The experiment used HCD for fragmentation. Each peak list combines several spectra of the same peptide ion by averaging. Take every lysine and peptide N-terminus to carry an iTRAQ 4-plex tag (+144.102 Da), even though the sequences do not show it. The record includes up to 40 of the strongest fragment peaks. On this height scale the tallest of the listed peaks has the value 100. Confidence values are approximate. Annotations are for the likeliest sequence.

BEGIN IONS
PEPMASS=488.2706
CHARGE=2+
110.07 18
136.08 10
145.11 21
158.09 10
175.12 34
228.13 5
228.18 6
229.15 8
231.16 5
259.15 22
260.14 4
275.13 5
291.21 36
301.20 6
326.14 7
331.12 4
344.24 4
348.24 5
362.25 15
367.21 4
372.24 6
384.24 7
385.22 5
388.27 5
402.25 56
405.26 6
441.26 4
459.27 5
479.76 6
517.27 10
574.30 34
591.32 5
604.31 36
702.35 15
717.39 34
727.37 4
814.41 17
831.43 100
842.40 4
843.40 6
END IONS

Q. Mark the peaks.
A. 175.12 y1; 402.25 y3; 517.27 y4; 604.31 y5; 717.39 y6; 259.15 b1; 372.24 b2; 459.27 b3; 574.30 b4; 702.35 b5; 158.09 y1-NH3; 384.24 y3-H2O; 385.22 y3-NH3; 441.26 b3-H2O; 231.16 a1; 344.24 a2; 479.76 prec-NH3++; 228.13 internal-QV; 331.12 internal-SDQ; 145.11 intact tag

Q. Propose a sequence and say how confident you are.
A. NISDQVR
P(correct): 99%
Close rivals: -

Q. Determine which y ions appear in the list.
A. y1, y3, y4, y5 and y6.

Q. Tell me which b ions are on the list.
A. b1, b2, b3, b4 and b5.

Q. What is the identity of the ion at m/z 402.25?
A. It is y3 at m/z 402.25: the last 3 residues (QVR), charge 1+.